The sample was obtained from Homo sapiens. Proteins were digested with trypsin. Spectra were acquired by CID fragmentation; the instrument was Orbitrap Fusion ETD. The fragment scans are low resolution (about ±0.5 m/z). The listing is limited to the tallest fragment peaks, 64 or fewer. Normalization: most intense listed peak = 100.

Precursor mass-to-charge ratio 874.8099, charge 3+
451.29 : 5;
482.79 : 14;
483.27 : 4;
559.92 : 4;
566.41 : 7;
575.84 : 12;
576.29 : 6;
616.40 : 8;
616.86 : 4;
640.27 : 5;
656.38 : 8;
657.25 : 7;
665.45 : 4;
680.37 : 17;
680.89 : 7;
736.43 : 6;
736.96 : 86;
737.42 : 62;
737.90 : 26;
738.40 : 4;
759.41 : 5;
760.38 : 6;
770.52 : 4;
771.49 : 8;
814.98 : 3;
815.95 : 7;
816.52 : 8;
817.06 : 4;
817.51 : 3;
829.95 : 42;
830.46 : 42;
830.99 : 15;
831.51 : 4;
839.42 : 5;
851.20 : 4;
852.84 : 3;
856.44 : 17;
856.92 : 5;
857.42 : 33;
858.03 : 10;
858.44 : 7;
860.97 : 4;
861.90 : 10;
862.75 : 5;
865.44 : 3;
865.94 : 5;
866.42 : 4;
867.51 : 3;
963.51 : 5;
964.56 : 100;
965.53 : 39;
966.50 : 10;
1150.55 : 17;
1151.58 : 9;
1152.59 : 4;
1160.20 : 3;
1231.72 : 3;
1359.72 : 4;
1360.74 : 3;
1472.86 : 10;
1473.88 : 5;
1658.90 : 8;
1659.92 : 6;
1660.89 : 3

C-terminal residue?
Lysine, K.

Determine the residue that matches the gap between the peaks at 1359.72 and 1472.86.
Gap 113.14: leucine or isoleucine (L/I), residue mass 113.08.

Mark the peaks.
ion	m/z
y1	451.29
y2	566.41
y3	665.45
y6	964.56
y6++	482.79
y7	1150.55
y7++	575.84
b8	1231.72
b8++	616.40
b9	1359.72
b9++	680.37
b10	1472.86
b10++	736.96
b11	1658.90
b11++	829.95
y6 13C	965.53
y7 13C	1151.58
b9 13C	1360.74
b10 13C	1473.88
b11 13C	1659.92

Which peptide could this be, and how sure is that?
[+304.2054]-VELSEQQLQLWPSDVDK[+304.2054]
Estimated confidence: almost certain, 99%

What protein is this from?
2',3'-cyclic-nucleotide 3'-phosphodiesterase (CNP, P09543), residues 300 to 316.